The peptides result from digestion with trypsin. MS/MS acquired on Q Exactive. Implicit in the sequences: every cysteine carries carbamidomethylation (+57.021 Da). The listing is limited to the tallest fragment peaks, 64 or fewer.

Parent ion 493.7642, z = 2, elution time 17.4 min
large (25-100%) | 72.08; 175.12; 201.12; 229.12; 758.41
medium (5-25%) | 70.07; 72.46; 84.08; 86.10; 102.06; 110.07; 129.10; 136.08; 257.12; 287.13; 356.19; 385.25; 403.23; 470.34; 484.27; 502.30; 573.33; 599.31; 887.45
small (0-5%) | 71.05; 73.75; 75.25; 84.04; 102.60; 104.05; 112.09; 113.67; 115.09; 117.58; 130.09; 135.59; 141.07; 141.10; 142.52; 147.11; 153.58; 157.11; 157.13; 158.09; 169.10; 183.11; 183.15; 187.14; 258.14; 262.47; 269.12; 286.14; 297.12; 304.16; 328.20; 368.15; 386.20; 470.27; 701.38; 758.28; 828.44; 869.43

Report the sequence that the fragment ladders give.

The precursor, m/z 493.7642 with charge state 2+, has neutral mass 985.514 Da.

y ions read from the C-terminal end; the starting point is water plus a proton (19.018):
y1 175.12: +156.10 = R
y2 304.16: +129.04 = E
y3 403.23: +99.07 = V
y4 502.30: +99.07 = V
y5 573.33: +71.03 = A
y 701.38: +128.05 = possibly Q, or A + G (order not shown)
y 758.41: +57.03 = G
y 887.45: +129.04 = E
MH+ minus the last y ion: 99.07 = V

b ions in order from the N-terminus, measured from a proton (1.007):
b2 229.12: +228.11 = possibly D + L/I, or E + V, or M + P (order not shown)
b3 286.14: +57.02 = G

So far the sequence reads VEG(128.05 Da)AVVER, with masses in place of the unread parts.

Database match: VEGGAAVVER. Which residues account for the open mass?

Gap 128.05 -> GA (128.059)
The peptide's calculated mass is 985.519 Da.

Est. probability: 99%
What each peak is:
- 72.08: imm(V)
- 84.04: imm(E-H2O)
- 102.06: imm(E)
- 112.09: imm(R-NH3)
- 157.11: y1-H2O
- 158.09: y1-NH3
- 175.12: y1
- 201.12: a2
- 229.12: b2
- 257.12: internal GGAA
- 258.14: a3
- 286.14: b3
- 287.13: y2-NH3
- 304.16: y2
- 386.20: y3-NH3
- 403.23: y3
- 502.30: y4
- 573.33: y5
- 701.38: y7
- 758.41: y8
- 869.43: y9-H2O
- 887.45: y9